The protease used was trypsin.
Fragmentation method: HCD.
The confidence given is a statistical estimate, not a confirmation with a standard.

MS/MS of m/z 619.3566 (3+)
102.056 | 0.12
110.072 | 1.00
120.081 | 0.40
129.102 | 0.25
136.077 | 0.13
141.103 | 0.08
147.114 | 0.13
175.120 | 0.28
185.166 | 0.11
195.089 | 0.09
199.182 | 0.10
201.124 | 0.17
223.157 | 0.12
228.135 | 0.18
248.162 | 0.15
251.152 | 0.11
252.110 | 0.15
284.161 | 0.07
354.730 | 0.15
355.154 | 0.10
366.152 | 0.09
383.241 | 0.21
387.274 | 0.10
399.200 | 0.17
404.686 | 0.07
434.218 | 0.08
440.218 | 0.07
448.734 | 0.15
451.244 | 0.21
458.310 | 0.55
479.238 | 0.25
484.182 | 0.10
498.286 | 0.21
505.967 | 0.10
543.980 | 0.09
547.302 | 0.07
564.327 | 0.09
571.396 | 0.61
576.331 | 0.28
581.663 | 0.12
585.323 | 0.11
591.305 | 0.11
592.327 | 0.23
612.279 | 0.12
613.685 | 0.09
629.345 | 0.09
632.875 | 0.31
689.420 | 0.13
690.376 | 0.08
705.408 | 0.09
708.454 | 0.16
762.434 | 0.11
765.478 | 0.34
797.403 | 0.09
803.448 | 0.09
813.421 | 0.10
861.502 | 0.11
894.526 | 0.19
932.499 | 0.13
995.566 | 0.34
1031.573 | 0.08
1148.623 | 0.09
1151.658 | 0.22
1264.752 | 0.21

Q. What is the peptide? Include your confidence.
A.
1. INNHIIGVTEGHLAVLR	0.99

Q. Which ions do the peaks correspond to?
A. 102.056 = imm. E, 110.072 = imm. H, 175.120 = y1, 195.089 = GH internal, 201.124 = VT internal, 223.157 = HI-CO internal, 228.135 = b2, 251.152 = HI internal, 252.110 = NH internal, 354.730 = y6++, 366.152 = NNH internal, 383.241 = y7++, 387.274 = y3, 451.244 = a4, 458.310 = y4, 479.238 = b4, 498.286 = y9++, 564.327 = a5, 571.396 = y5, 576.331 = y11++, 581.663 = y16+++, 592.327 = b5, 613.685 = precursor-NH3+++, 632.875 = y12++, 689.420 = y13++, 705.408 = b6, 708.454 = y6, 762.434 = b7, 765.478 = y7, 861.502 = b8, 894.526 = y8, 995.566 = y9, 1148.623 = b11, 1151.658 = y11, 1264.752 = y12